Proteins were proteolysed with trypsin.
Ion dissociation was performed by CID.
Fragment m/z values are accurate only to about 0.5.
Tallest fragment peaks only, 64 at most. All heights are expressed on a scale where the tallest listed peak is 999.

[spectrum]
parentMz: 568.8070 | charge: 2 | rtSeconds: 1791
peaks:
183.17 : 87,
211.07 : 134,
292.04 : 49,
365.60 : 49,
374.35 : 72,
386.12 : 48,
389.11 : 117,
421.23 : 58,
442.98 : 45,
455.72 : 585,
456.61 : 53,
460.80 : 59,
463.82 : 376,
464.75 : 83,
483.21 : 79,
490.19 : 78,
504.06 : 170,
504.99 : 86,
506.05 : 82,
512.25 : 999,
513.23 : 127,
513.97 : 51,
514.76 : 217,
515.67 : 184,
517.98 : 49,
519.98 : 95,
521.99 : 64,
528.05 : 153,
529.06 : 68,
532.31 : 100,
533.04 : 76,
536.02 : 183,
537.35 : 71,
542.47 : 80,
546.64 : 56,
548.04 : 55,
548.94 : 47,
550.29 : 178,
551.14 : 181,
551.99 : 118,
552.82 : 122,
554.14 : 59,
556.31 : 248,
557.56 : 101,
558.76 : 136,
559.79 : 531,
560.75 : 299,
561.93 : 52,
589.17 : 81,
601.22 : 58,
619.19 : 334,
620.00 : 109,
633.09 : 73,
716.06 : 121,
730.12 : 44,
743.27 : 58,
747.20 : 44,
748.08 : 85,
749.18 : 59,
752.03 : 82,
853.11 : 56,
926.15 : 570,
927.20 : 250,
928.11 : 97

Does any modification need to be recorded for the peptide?
No, there is none to report.

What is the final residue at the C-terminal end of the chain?
The residue is arginine (R).

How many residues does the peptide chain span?
10 residues.

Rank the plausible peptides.
LPPLSNEPNR
Posterior probability: 98%

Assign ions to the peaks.
512.25: y9^2+; 926.15: y8; 559.79: parent-H2O^2+; 463.82: y8^2+; 927.20: y8 M+1; 211.07: b2; 716.06: y6; 490.19: b5-H2O; 421.23: b4; 386.12: y3

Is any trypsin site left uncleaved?
No missed cleavages.

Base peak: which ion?
It is y9^2+ at m/z 512.25: the last 9 residues (PPLSNEPNR), charge 2+.